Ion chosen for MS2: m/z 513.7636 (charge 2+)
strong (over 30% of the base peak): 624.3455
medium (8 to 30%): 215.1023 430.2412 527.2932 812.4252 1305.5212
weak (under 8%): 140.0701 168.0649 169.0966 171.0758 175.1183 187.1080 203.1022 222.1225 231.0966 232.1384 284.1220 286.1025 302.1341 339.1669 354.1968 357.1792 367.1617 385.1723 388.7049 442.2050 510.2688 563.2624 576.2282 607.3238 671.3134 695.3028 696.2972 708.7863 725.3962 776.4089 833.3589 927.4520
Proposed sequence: VDSTPPPGTR
Conf.: confident, 99%
Runners-up: none
Mods: none | Calculated monoisotopic mass: 1025.5142 Da | Intensity explained: 77% | Source protein: Cellular tumor antigen p53 (TP53, P04637) | Location: 147-156 | Protein's organism: Homo sapiens | Observed mass: 1025.513 Da
Fragment matches: y1 (175.1183); y4 (430.2412); y5 (527.2932); y6 (624.3455); y7 (725.3962); y8 (812.4252); y9 (927.4520); b2 (215.1023); b3 (302.1341); y5-NH3 (510.2688); y6-NH3 (607.3238); y7-H2O^2 (354.1968); b3-H2O (284.1220); b4-H2O (385.1723); a2 (187.1080)

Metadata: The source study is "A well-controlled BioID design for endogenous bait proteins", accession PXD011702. The sample under study is from Homo sapiens. Conditions of this sample: strain: HCT116; material: cells; treatment: doxorubicin and biotin; dose: doxorubicin 1 µM; biotin 50 µM; time: 24 h; medium: McCoy's 5A with dialyzed FBS; extract: streptavidin enrichment of biotinylated proteins. enzyme=trypsin. The experiment used Q Exactive as its mass spectrometer. The peak lists were processed by MaxQuant, which moves fragments of known charge to their 1+ m/z.